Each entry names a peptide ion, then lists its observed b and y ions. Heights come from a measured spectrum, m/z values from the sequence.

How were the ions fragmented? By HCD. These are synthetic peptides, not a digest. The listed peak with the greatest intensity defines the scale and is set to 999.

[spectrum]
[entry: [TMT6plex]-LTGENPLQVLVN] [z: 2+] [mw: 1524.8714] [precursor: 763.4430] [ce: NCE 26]
m/z,intensidad,asignación
133.061,200,y1
232.129,400,y2
343.254,67,b1
345.213,266,y3
444.282,133,y4
630.366,67,b4
744.409,999,b5
954.546,466,b7
1082.604,466,b8
1181.673,466,b9
1294.757,200,b10

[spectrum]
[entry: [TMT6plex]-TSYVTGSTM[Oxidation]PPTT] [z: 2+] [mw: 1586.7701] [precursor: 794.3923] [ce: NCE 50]
m/z,intensidad,asignación
120.066,70,y1
221.113,290,y2
318.166,480,y3
331.218,330,b1
415.219,350,y4
418.250,679,b2
581.313,999,b3
680.382,460,b4
781.429,150,b5
838.451,150,b6
925.483,90,b7

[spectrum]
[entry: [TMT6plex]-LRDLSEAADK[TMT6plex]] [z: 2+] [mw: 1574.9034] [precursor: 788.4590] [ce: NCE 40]
m/z,intensidad,asignación
343.254,170,b1
376.276,999,y1
491.303,80,y2
499.355,110,b2
562.340,200,y3
614.382,140,b3
633.377,110,y4
762.419,40,y5
849.452,70,y6
943.541,110,b6
962.536,50,y7
1085.615,50,b8
1200.642,310,b9

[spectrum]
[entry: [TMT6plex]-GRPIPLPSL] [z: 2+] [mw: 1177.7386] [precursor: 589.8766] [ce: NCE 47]
m/z,intensidad,asignación
132.102,175,y1
219.134,736,y2
287.192,158,b1
316.187,946,y3
327.218,473,b4++
375.745,999,b5++
432.287,158,b6++
443.293,421,b2
540.346,140,b3
653.430,175,b4
750.482,228,b5
863.566,245,b6

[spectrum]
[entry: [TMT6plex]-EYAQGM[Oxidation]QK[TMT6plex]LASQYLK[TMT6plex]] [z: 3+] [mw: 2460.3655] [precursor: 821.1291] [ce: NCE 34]
m/z,intensidad,asignación
359.213,768,b1
376.276,999,y1
489.360,461,y2
522.276,500,b2
593.313,384,b3
652.423,423,y3
704.950,192,y8++
705.876,192,b8++
721.372,384,b4
762.418,154,b9++
768.979,269,y9++
778.393,230,b5
780.482,307,y4
797.937,115,b10++
841.453,77,b11++
867.514,577,y5
871.008,77,y11++
905.482,115,b12++
938.551,730,y6
970.556,77,y13++
1043.556,77,b14++
1051.635,269,y7
1052.087,38,y14++

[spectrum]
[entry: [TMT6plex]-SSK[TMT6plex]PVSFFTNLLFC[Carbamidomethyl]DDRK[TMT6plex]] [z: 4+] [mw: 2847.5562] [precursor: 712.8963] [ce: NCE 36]
m/z,intensidad,asignación
266.692,779,y2++
317.202,100,b1
324.206,999,y3++
376.276,320,y1
381.250,509,b3++
404.234,80,b2
429.776,50,b4++
461.734,40,y5++
479.310,310,b5++
522.826,360,b6++
532.377,80,y2
535.269,100,y6++
591.811,110,y7++
596.361,410,b7++
647.404,70,y3
648.353,100,y8++
669.895,360,b8++
705.374,230,y9++
720.419,320,b9++
755.898,280,y10++
761.492,70,b3
777.440,859,b10++
815.784,70,y16+++
829.432,240,y11++
833.982,619,b11++
844.794,100,y17+++
890.524,250,b12++
902.966,180,y12++
922.461,80,y5
946.482,350,y13++
957.613,60,b5
964.058,60,b13++
1044.543,420,y15++
1069.530,160,y6
1101.587,170,b15++
1159.101,100,b16++
1182.614,120,y7
1266.688,40,y17++
1295.698,30,y8
1409.741,30,y9
1510.789,40,y10
1657.857,30,y11

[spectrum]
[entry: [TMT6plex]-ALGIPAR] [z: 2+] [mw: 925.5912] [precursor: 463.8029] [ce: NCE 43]
m/z,intensidad,asignación
175.119,619,y1
246.156,20,y2
301.207,270,b1
343.209,230,y3
414.291,180,b2
456.293,30,y4
471.313,999,b3
513.314,100,y5
584.397,360,b4
626.398,90,y6

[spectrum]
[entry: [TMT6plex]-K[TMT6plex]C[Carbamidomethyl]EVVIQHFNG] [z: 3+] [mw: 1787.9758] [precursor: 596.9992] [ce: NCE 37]
m/z,intensidad,asignación
190.082,30,y2
294.218,30,b1++
337.151,20,y3
374.233,20,b2++
438.754,250,b3++
474.210,30,y4
488.289,450,b4++
537.823,999,b5++
587.428,30,b1
594.365,569,b6++
658.394,460,b7++
726.924,20,b8++
876.501,20,b3
975.570,30,b4
1074.638,40,b5
1187.722,40,b6
1315.781,20,b7

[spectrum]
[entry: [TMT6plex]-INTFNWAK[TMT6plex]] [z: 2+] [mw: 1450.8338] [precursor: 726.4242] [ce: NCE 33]
m/z,intensidad,asignación
343.254,999,b1
376.276,919,y1
447.313,729,y2
457.297,490,b2
558.345,380,b3
633.392,440,y3
705.413,340,b4
747.435,460,y4
819.456,460,b5
894.503,250,y5
995.551,180,y6
1005.536,230,b6
1076.573,180,b7
1109.594,470,y7

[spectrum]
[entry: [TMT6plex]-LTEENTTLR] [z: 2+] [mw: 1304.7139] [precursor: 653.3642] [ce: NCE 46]
m/z,intensidad,asignación
175.119,999,y1
288.203,150,y2
343.254,420,b1
389.251,90,y3
444.302,260,b2
490.298,70,y4
573.345,440,b3
604.341,140,y5
702.387,400,b4
733.384,90,y6
816.430,230,b5
862.427,30,y7
917.478,40,b6
963.474,60,y8

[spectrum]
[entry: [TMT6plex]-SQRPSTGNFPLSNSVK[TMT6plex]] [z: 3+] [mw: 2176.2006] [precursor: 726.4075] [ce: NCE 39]
m/z,intensidad,asignación
317.202,76,b1
376.276,999,y1
445.261,54,b2
472.262,43,b7++
475.344,282,y2
487.298,54,y7++
529.283,532,b8++
562.376,423,y3
601.362,87,b3
602.817,456,b9++
651.344,380,b10++
707.886,206,b11++
751.402,163,b12++
763.451,608,y5
808.423,152,b13++
851.939,119,b14++
876.535,239,y6
973.588,413,y7
1057.559,271,b8

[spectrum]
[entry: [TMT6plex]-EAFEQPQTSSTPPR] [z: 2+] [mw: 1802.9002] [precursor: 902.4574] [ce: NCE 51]
m/z,intensidad,asignación
175.119,420,y1
272.172,130,y2
359.213,999,b1
369.224,250,y3
430.250,759,b2
470.272,30,y4
557.304,20,y5
577.318,460,b3
644.336,30,y6
706.361,380,b4
745.384,20,y7
834.419,150,b5
931.472,10,b6
970.495,10,y9

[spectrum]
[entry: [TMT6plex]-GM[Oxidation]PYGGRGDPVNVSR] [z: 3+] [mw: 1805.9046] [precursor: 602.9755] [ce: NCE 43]
m/z,intensidad,asignación
175.119,484,y1
262.151,113,y2
287.192,165,b1
336.195,51,y6++
361.219,62,y3
434.227,134,b2
475.262,124,y4
528.781,21,y10++
557.292,31,y11++
568.771,82,b9++
574.331,51,y5
617.298,21,b10++
638.823,10,y12++
666.832,31,b11++
671.383,999,y6
687.350,165,y13++
723.854,10,b12++
786.410,31,y7
843.432,72,y8

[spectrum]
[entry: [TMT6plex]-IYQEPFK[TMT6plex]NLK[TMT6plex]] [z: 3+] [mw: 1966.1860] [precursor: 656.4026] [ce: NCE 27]
m/z,intensidad,asignación
343.254,240,b1
376.276,110,y1
480.834,60,y4++
489.360,40,y2
506.318,70,b2
602.895,999,y6++
603.403,519,y3
634.376,70,b3
667.416,90,y7++
682.903,130,b7++
731.445,110,y8++
739.924,60,b8++
763.419,310,b4
796.466,90,b9++
812.977,340,y9++
960.661,30,y4